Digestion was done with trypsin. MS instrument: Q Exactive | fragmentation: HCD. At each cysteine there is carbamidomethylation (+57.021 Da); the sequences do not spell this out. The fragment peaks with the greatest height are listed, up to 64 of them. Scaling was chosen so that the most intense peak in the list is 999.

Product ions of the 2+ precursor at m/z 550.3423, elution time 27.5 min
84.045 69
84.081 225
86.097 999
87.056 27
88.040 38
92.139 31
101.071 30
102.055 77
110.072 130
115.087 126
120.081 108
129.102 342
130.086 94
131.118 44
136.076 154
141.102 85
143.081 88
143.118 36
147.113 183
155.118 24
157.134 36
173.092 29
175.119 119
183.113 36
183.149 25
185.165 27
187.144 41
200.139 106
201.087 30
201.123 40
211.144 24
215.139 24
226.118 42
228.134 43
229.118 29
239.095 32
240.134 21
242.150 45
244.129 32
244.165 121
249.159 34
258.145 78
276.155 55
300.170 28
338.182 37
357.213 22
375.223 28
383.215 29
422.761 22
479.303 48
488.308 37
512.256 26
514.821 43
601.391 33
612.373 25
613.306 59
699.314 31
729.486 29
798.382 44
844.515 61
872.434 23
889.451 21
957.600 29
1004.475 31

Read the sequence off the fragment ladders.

The precursor m/z of 550.3423 at charge 2+ translates to a neutral mass of 1098.670 Da.

Beginning at water plus a proton (19.018), read the y ions from the C-terminus:
y1 147.113: +128.095 = K
y2 276.155: +129.042 = E
y3 375.223: +99.068 = V
y4 488.308: +113.085 = L/I
y5 601.391: +113.083 = L/I
y6 729.486: +128.095 = K
y7 844.515: +115.029 = D
y8 957.600: +113.085 = L/I
Last y ion to MH+: 142.08 = a gap consistent with A + A

In the b series, reading runs from the N-terminus and begins at a proton (1.007):
b2 143.081: +142.074 = a gap consistent with A + A
b(n) 612.373: +469.292 = residues left unassigned

So far the sequence reads (142.074 Da)LDKLLVEK, with masses in place of the unread parts. L is written for L/I.

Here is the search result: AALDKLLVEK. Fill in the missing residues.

- AA: calculated 142.074, observed 142.074
Total: 1098.665 Da calculated, 1098.670 Da from the precursor.

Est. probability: 99%
Assignments: 86.097: immonium L/I, 129.102: y1-H2O+, 84.081: immonium K-NH3, 147.113: y1+, 115.087: a2+, 130.086: y1-NH3+, 143.081: b2+, 258.145: y2-H2O+, 102.055: immonium E, 84.045: immonium E-H2O, 844.515: y7+, 276.155: y2+, 479.303: y8++, 514.821: y9++, 201.123: int(LD-CO), 88.040: immonium D, 488.308: y4+, 601.391: y5+, 244.129: int(DK), 729.486: y6+, 229.118: int(LD), 957.600: y8+, 375.223: y3+, 612.373: b6+, 357.213: y3-H2O+, 422.761: y7++